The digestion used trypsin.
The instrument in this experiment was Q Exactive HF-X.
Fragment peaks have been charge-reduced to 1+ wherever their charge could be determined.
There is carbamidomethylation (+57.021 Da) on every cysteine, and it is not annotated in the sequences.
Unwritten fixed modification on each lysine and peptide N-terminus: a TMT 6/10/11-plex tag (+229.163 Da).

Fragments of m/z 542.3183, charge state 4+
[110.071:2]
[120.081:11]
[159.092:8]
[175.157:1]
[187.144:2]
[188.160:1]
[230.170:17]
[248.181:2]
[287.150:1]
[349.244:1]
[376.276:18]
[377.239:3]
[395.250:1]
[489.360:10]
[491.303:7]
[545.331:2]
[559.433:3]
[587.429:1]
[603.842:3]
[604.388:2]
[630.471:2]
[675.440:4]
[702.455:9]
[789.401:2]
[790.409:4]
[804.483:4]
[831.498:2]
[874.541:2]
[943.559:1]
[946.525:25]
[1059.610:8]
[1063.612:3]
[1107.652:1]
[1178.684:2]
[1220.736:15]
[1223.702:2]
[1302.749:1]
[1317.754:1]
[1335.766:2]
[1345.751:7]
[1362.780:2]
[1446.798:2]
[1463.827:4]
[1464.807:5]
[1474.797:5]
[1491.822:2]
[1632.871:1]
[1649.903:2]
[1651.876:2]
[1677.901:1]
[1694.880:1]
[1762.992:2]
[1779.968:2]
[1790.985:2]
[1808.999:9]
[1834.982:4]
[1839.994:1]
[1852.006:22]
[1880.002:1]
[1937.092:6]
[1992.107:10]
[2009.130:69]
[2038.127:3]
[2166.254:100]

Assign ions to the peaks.
- imm F, 120.081
- imm W, 159.092
- intact tag, 230.170
- y1, 376.276
- y2, 489.360
- a1, 559.433
- b1, 587.429
- b6 2+, 603.842
- y3, 675.440
- b2, 702.455
- y4, 804.483
- b3, 831.498
- y5-NH3, 943.559
- b4, 946.525
- b5, 1059.610
- y6, 1107.652
- y7, 1220.736
- y8-H2O, 1317.754
- y8, 1335.766
- b7-NH3, 1345.751
- b7, 1362.780
- y9-H2O, 1446.798
- a8, 1463.827
- y9, 1464.807
- b8-NH3, 1474.797
- b8, 1491.822
- a9, 1649.903
- b9, 1677.901
- a10, 1762.992
- b10, 1790.985
- precursor, 2166.254

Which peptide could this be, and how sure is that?
KDEDLFREWLK (confidence 0.99)

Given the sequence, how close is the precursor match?
The theoretical m/z is 542.3186, which gives an error of -0.6 ppm.

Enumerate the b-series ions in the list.
b1, b2, b3, b4, b5, b6, b7, b8, b9 and b10.